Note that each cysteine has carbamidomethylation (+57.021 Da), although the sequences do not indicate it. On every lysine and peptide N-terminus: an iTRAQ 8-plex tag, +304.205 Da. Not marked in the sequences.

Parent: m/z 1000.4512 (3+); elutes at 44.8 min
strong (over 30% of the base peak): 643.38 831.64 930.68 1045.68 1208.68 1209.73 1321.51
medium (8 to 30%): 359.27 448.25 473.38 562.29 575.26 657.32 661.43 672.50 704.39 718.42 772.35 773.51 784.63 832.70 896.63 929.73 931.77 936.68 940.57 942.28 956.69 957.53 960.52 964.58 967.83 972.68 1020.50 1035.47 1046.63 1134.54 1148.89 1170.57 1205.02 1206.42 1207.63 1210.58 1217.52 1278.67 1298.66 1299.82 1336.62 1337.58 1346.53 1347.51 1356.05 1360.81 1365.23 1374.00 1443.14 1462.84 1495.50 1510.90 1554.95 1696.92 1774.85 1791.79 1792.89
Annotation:
359.27 → y3+
575.26 → y5+
704.39 → y6+
1206.42 → y10+
1791.79 → y15+
896.63 → y15++
1035.47 → y17++
562.29 → b3+
661.43 → b4+
718.42 → b5+
831.64 → b6+
930.68 → b7+
1045.68 → b8+
1208.68 → b9+
1148.89 → b18++
1321.51 → b21++
643.38 → b4-H2O+
832.70 → b6+ isotope
931.77 → b7+ isotope
1046.63 → b8+ isotope
1209.73 → b9+ isotope
1792.89 → y15+ isotope
Candidate sequences:
  GSLVGLVDYPDDEEEDEEEESSPR (prob. 0.90)
Modified residues: only the fixed ones
Elemental formula: C118[13C]7H191N30[15N]O54
Mass error: -1.3 ppm
Intensity explained: 50%

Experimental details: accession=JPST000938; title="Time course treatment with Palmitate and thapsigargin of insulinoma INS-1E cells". organism=Rattus rattus. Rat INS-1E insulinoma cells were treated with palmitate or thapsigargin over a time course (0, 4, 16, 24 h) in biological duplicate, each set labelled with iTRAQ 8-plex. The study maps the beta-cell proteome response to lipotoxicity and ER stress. Sample conditions: material: INS-1E insulinoma cells; strain: INS-1E. Proteolytic enzyme: trypsin. The peptide ions were fragmented by CID; the mass spectrometer was LTQ Orbitrap Velos. Fragment masses are of low resolution, good to about 0.5 m/z.